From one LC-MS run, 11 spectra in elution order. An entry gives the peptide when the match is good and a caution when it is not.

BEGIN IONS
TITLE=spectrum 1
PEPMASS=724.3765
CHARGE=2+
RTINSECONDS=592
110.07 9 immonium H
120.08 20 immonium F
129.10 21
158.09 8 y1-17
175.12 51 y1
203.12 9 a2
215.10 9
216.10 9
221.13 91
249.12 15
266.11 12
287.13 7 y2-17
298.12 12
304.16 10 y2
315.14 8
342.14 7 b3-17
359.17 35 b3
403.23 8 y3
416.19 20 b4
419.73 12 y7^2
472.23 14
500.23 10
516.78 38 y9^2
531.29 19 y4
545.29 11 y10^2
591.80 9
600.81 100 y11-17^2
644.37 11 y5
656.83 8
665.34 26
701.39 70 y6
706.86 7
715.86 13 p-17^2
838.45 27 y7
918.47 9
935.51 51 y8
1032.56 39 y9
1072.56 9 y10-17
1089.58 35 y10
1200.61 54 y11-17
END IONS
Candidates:
1. T(-18.01)FQGPPHGIQVER, probability 0.80

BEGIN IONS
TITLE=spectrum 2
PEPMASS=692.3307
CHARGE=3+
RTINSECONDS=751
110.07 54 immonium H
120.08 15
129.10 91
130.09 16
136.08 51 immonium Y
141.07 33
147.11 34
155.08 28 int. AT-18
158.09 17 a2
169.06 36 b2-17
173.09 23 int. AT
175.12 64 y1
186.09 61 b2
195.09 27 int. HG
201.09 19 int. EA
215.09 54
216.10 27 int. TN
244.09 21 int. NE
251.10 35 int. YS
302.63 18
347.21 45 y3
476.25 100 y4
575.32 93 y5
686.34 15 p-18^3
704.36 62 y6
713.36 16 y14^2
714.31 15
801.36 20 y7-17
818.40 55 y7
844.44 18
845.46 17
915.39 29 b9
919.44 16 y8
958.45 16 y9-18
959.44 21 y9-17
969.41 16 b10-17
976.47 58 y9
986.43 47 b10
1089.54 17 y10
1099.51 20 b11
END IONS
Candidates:
1. ANS(+27.99)YSVHGAALGTNEVEATR, probability 0.45
2. ANSYS(+27.99)VHGAALGTNEVEATR, probability 0.40
Species: Brachypodium distachyon

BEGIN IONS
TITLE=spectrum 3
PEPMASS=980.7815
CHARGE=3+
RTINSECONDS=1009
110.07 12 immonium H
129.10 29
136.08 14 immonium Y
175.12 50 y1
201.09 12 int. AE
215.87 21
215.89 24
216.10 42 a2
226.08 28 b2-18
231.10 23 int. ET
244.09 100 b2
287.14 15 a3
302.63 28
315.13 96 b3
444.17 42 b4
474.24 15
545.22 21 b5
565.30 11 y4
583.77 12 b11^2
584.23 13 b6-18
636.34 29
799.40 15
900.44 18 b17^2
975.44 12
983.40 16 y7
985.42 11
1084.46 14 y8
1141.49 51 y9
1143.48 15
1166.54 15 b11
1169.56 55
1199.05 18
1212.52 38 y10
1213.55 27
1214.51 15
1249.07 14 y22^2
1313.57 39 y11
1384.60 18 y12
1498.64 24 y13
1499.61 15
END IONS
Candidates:
1. (+27.99)-SQAETGEIKGHYLNATAGTC(+57.02)EEMMKR, probability 0.85
Molecular formula: C120H194N36O44S3
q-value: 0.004

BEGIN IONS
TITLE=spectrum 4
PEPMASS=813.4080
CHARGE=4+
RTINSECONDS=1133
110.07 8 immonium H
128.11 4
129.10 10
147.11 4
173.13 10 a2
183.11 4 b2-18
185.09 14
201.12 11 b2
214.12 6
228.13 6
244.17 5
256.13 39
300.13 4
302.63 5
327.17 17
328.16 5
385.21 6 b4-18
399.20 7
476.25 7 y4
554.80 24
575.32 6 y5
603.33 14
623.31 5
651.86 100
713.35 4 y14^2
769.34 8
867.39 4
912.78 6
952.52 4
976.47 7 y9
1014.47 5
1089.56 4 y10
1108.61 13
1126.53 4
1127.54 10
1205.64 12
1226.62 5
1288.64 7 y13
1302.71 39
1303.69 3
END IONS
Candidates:
1. VTTTIGFGSPN(+0.98)KANSYSVHGAALGTNEVEATR, probability 0.20
2. VTTTIGFGSPNKAN(+0.98)SYSVHGAALGTNEVEATR, probability 0.20
3. VTTTIGFGSPNKANSYSVHGAALGTNEVEATR selected as M+1, probability 0.15

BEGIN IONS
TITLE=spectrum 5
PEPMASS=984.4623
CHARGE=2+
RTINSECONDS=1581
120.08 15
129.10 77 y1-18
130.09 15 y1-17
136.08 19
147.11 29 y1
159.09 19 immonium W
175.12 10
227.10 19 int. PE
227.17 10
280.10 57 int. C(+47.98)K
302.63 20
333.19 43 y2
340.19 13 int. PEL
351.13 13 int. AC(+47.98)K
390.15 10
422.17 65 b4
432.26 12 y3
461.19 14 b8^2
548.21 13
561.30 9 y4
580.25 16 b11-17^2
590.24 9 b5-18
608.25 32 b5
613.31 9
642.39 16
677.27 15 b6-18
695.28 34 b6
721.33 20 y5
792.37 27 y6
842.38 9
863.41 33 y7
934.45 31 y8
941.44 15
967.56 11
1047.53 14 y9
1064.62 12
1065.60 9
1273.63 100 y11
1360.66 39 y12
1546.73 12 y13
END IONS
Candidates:
1. AAC(+47.98)KWSPELAAAC(+57.02)EVWK, probability 0.85
Molecular formula: C86H130N22O27S2

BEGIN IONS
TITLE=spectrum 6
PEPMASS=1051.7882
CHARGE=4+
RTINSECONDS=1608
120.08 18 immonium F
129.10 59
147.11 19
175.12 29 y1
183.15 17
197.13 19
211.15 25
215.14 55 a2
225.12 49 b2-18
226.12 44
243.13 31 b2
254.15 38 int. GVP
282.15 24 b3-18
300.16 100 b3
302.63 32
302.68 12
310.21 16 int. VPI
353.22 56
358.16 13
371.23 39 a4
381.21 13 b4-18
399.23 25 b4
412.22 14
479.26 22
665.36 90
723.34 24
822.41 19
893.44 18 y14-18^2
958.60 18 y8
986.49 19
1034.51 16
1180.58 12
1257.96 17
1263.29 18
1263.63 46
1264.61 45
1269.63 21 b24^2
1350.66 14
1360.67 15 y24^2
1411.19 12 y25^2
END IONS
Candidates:
1. ELGVPIVM(+15.99)HDYLTGGFTAN(-17.03)TTLAHYC(+57.02)RDNGLLLHIHR, probability 0.20
2. ELGVPIVM(+15.99)HDYLTGGFTANTTLAHYC(+57.02)RDN(-17.03)GLLLHIHR, probability 0.15

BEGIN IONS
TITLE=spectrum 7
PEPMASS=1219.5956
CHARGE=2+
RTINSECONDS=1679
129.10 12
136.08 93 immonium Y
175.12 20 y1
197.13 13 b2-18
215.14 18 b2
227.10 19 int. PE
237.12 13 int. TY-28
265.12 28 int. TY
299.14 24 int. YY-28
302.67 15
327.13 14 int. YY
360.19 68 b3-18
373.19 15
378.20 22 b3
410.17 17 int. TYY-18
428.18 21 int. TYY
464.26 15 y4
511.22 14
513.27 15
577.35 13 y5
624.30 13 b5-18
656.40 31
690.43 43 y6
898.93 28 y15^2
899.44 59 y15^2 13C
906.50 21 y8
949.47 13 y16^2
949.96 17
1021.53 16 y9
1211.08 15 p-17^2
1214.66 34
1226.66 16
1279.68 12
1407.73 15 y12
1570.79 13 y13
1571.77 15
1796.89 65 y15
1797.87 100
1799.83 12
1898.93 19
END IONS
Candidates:
1. LTYYTPEYET(+27.99)KDTDILAAFR, probability 0.85
Molecular formula: C112H164N24O37
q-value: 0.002

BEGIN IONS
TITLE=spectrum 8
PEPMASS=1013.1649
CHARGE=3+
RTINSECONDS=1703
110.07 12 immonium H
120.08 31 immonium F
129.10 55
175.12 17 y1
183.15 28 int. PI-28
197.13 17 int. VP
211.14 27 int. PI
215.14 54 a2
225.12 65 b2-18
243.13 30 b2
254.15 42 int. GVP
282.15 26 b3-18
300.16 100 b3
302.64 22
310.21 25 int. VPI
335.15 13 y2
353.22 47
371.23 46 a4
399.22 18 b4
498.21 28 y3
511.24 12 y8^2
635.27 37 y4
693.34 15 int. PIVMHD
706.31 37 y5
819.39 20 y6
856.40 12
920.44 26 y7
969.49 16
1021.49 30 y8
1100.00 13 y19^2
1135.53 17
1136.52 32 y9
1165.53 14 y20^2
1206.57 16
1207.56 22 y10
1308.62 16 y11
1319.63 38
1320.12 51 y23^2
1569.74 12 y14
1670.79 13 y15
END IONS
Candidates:
1. ELGVPIVMHDYLTGGFTAN(+0.98)TTLAHYC(+57.02)R, probability 0.95
Molecular formula: C135H205N35O41S2
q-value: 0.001

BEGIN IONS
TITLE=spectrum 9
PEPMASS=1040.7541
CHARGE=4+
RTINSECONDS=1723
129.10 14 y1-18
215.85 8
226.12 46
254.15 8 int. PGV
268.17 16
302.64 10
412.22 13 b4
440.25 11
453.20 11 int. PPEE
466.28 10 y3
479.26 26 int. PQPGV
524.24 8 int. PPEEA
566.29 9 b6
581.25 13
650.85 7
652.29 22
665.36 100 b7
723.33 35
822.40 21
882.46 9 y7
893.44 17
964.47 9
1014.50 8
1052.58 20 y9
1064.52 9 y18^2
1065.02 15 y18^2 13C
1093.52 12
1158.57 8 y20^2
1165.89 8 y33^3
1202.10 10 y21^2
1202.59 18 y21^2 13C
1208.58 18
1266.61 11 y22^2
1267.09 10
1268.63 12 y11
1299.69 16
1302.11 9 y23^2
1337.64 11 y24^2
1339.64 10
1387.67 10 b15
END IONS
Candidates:
1. VSPQPGVPPEEAGAAVAAESSTGTWTT(+27.99)VWTDGLTSLDRYK, probability 0.10
2. VSPQPGVPPEEAGAAVAAESSTGTWT(+27.99)TVWTDGLTSLDRYK, probability 0.10
3. VSPQPGVPPEEAGAAVAAESSTGT(+27.99)WTTVWTDGLTSLDRYK, probability 0.10

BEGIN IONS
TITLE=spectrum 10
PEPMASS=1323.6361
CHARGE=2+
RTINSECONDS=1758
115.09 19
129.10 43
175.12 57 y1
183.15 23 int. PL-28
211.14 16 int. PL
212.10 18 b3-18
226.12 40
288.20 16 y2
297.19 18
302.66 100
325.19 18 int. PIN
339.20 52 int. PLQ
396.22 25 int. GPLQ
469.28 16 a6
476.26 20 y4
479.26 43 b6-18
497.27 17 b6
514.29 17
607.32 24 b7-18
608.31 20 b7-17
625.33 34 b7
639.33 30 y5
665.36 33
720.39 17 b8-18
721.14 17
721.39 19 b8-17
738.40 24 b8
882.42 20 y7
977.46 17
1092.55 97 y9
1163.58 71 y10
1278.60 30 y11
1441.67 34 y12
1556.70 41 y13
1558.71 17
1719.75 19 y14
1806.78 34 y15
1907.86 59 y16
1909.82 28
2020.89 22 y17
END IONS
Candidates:
1. TAGGPLQITSYDYDAPINEYGMLR selected as M+1, probability 0.99
Molecular formula: C117H177N29O39S
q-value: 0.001
Species: Brachypodium distachyon

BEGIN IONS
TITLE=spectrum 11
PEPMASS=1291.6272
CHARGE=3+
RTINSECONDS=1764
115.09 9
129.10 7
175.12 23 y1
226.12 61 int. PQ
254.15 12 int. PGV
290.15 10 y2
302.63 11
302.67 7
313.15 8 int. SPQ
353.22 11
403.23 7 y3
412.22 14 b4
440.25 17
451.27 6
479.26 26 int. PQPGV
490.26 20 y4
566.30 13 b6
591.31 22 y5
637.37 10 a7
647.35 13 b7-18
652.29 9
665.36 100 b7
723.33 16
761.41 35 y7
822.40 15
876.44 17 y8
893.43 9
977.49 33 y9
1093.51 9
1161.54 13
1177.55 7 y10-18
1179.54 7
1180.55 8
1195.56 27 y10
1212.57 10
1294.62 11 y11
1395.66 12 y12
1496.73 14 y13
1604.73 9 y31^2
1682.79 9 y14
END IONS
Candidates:
1. VSPQPGVPPEEAGAAVAAESSTGTWTTVW(+31.99)TDGLTSLDR, probability 0.40

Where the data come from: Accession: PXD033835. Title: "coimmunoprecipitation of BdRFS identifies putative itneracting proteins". Sample from Brachypodium distachyon. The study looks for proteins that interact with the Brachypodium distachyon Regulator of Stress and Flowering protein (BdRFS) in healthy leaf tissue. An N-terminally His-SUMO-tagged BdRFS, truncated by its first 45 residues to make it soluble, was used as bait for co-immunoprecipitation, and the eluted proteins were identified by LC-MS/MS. The sample: material: leaf; health: healthy; extract: co-immunoprecipitation eluate, in-gel trypsin digest. Proteolytic enzyme: trypsin. Precursors were fragmented using HCD; instrument: Q Exactive HF.